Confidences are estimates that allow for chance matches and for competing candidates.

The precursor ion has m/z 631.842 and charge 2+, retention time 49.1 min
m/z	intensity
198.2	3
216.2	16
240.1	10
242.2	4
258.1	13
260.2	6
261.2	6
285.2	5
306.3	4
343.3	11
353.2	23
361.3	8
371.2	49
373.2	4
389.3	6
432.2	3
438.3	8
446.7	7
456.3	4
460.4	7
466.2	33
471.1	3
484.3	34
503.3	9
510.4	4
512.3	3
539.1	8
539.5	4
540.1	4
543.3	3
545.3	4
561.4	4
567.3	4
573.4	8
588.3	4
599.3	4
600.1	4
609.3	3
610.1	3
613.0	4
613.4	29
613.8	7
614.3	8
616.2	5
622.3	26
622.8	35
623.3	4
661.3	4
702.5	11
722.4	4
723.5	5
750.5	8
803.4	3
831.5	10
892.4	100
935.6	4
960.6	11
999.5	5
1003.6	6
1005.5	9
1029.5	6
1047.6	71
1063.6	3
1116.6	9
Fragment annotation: 260.2 = y2; 373.2 = y3; 460.4 = y4; 573.4 = y5; 702.5 = y6; 831.5 = y7; 960.6 = y8; 1047.6 = y9; 216.2 = b2; 432.2 = b4; 803.4 = b7; 1003.6 = b9; 1116.6 = b10; 242.2 = y2-H2O; 1029.5 = y9-H2O; 198.2 = b2-H2O; 285.2 = b3-H2O; 543.3 = b5-H2O; 622.8 = p-H2O++
Ranking:
* SKSEEEISLLK - 99%
Modifications: none | Molecular formula: C54H95N13O21 | Theoretical neutral mass: 1261.6765 Da | Intensity explained: 30% | Bonds covered: 9 of 10 | Protein: Eukaryotic translation initiation factor 3 subunit L (AB1Y20_000897, A0AB34K781) | Order not shown by the fragments: S1-K2

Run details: Sample: Prymnesium parvum. Experimental condition: strain: 12B1; material: lyophilized cell pellet; extract: tryptic peptides (urea/SDS lysate). Enzymatic digestion was performed using trypsin. Spectra were acquired by CID fragmentation; the instrument was Orbitrap Fusion. Expect fragment mass errors of up to 0.5 m/z.